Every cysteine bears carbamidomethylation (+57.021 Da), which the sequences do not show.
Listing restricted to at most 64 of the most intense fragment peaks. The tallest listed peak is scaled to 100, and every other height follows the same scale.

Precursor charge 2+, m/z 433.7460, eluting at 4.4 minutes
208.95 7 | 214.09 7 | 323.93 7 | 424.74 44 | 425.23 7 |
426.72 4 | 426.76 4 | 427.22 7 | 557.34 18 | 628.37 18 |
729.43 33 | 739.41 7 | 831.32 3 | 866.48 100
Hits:
- HTAPITAR [0.90]
Formula: C37H63N13O11
Matched intensity: 45%
Bond coverage: 3 of 7
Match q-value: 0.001
Neutral mass: 865.477 Da
Residues whose order the peaks leave open: P4-R8
Peak identities:
prec-H2O²⁺ 424.74
prec-NH3²⁺ 425.23
y5 557.34
y6 628.37
y7 729.43

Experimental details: Sample details: organism: Schwanniomyces etchellsii; strain: CECT 11406; material: yeast cells. Proteins were proteolysed with trypsin. MS used: TripleTOF 6600+.